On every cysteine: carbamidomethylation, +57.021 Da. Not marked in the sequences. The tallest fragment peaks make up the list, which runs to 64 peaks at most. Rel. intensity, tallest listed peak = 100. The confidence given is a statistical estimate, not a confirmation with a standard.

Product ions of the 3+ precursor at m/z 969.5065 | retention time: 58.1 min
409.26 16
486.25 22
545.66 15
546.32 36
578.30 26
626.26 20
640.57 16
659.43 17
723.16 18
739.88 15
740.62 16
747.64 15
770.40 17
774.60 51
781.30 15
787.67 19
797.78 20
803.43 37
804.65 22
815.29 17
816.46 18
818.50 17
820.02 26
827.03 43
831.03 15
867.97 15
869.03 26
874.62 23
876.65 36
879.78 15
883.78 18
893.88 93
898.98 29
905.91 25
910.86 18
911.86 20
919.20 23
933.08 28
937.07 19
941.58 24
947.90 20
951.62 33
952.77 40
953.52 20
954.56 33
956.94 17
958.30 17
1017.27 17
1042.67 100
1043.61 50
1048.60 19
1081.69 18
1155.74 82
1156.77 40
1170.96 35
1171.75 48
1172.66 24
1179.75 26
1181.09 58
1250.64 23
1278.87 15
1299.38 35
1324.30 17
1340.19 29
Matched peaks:
409.26 y3
546.32 y4 or b5
659.43 y5
739.88 b13²⁺
803.43 y7
820.02 b14²⁺
874.62 y8
876.65 b15²⁺
911.86 b25³⁺
933.08 b16²⁺
1017.27 b18²⁺
1042.67 y10
1043.61 y10 M+1
1155.74 y11
1156.77 y11 M+1
1179.75 b10
1181.09 y21²⁺ or b22²⁺
1278.87 b11
1299.38 y23²⁺
Potential peptides:
1) VPLHVFTQQEVAECIIAPAGSIHFSR (confident)
Mods: only the fixed ones
Chemical formula: C131H204N36O37S
Calculated mass: 2905.4909 Da
Backbone bonds with an ion: 12 of 25
Protein: rRNA adenine N(6)-methyltransferase (Tb10.70.3680, Q38BN0)

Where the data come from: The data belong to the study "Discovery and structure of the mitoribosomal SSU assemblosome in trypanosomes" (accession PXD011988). Sample from Trypanosoma brucei brucei TREU927. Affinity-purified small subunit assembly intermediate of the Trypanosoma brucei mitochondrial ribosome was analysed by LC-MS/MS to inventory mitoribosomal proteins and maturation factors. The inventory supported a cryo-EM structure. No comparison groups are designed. Recorded for this sample: strain: TREU927; material: affinity-purified mitoribosomal small subunit assembly intermediate. Peptides were generated by digestion with trypsin. Instrument for these spectra: LTQ Orbitrap Elite. MS2 resolution: low (0.5 m/z tolerance).